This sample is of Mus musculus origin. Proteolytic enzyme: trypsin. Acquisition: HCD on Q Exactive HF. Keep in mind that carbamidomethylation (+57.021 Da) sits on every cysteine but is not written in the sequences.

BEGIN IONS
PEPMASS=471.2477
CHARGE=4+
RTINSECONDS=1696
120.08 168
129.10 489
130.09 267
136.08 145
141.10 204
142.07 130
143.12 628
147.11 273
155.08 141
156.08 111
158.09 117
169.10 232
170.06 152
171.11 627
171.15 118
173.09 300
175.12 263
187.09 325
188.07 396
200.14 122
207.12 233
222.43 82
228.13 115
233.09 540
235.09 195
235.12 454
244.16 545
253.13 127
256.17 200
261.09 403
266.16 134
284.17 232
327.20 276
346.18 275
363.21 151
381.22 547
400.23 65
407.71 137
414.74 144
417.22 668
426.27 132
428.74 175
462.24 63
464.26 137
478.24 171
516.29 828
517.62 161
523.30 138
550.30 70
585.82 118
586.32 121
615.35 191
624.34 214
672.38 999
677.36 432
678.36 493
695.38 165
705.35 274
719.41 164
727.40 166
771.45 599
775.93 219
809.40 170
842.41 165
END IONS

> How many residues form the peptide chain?
Peptide length = 18 residues.

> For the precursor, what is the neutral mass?
The m/z less the proton mass (1.00728), all multiplied by 4, is 1880.962 Da.

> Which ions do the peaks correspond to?
147.11 (y1 +K); 284.17 (y2 +H); 381.22 (y3 +P); 523.30 (y5 +AA); 624.34 (y6 +T); 695.38 (y7 +A); 727.40 (y14^2); 775.93 (y15^2 +P); 517.62 (y15^3); 261.09 (b2 +ME); 129.10 (y1-18); 130.09 (y1-17); 266.16 (y2-18); 363.21 (y3-18); 678.36 (y7-17); 407.71 (y8-18^2); 233.09 (a2)

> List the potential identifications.
MEAPAIRPPSHATAAPHK
ID confidence: 99%
Likely also present: AVVGVVAGGGR (2+, m/z 471.28): 171.11 (b2); 175.12 (y1); 327.20 (b4); 346.18 (y4); 417.22 (y5); 426.27 (b5); 516.29 (y6); 615.35 (y7); 672.38 (y8); 771.45 (y9)